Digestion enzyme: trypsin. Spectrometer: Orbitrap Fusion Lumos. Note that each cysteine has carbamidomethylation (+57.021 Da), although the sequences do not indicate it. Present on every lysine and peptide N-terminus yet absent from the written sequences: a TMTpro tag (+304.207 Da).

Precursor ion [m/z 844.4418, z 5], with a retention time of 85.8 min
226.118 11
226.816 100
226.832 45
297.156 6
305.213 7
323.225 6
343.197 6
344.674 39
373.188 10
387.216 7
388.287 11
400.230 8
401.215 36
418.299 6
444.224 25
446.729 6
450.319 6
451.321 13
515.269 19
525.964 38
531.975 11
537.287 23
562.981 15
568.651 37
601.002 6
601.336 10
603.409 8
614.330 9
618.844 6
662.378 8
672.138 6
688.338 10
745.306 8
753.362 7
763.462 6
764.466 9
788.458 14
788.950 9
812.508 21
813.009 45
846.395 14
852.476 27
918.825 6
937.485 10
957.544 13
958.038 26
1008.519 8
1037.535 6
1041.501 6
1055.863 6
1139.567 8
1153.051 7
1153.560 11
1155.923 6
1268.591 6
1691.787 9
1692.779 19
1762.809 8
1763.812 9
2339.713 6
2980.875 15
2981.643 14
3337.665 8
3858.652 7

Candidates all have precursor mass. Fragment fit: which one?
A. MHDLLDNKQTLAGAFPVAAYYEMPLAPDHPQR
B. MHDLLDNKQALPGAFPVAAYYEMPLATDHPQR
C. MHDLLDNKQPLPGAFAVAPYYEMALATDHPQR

Option C.

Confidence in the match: 99%
Fragment annotation:
m/z 226.118: internal-PGA
m/z 305.213: intact tag
m/z 344.674: b3^2
m/z 373.188: internal-PGAF
m/z 400.230: y3
m/z 401.215: b4^2
m/z 444.224: internal-PGAFA
m/z 515.269: b6^2
m/z 525.964: b8^3
m/z 537.287: y4
m/z 568.651: b9^3
m/z 601.002: b10^3
m/z 601.336: b10^3 isotope
m/z 662.378: internal-DNK
m/z 688.338: b3
m/z 753.362: y6
m/z 846.395: y14^2
m/z 852.476: b9^2
m/z 937.485: y8
m/z 957.544: b11^2
m/z 958.038: b11^2 isotope
m/z 1008.519: y9
m/z 1139.567: y10
m/z 1153.051: y21^2
m/z 1153.560: y21^2 isotope
m/z 1268.591: y11
m/z 1691.787: y14
m/z 1762.809: y15
m/z 1763.812: y15 isotope